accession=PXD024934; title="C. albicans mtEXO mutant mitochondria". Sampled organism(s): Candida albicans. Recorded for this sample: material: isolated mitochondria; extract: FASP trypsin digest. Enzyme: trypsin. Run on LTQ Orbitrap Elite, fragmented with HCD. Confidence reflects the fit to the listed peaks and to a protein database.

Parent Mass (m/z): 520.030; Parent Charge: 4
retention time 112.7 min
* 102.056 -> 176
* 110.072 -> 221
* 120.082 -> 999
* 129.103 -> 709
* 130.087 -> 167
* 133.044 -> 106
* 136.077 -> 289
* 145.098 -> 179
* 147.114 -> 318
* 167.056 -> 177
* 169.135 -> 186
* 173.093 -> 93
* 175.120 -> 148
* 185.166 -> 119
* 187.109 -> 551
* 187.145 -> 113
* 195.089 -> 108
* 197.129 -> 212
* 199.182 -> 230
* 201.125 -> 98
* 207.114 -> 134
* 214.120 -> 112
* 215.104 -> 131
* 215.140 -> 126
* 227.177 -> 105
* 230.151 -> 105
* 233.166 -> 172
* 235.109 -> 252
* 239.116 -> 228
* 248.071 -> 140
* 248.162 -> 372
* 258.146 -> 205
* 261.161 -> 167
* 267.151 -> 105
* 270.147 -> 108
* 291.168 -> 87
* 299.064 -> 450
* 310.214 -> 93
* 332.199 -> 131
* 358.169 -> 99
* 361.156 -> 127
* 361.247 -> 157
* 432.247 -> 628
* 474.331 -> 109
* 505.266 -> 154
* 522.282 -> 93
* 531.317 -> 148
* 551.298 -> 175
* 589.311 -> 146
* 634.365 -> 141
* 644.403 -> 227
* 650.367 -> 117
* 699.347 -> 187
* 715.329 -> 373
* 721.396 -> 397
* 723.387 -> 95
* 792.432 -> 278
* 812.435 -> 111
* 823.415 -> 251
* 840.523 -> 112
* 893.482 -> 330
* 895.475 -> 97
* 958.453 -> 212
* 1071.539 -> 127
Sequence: LKDENDVSGLITASC[Carbamidomethyl]LLTK
Est. probability: 0.99
Mods: carbamidomethylation on C15
Molecular formula: C88H153N23O32S
Intensity explained: 34%
Source protein: NADH-cytochrome b5 reductase 2 (MCR1, Q59M70)
Assignments: {"102.056": "imm(E)", "129.103": "y1-H2O", "130.087": "y1-NH3", "133.044": "imm(C(cam))", "147.114": "y1", "230.151": "y2-H2O", "248.162": "y2", "258.146": "internal SGL", "358.169": "b6++", "361.156": "internal SC[Carbamidomethyl]L", "361.247": "y3", "474.331": "y4", "634.365": "y5", "715.329": "b6", "721.396": "y6", "792.432": "y7", "893.482": "y8", "958.453": "b9", "1071.539": "b10"}
Probably mixed in: THVNVVVIGHVDSGK [z=3] - b2 239.116, y3 291.168, y5 505.266, b5 551.298, b6 650.367, y7 699.347, y8 812.435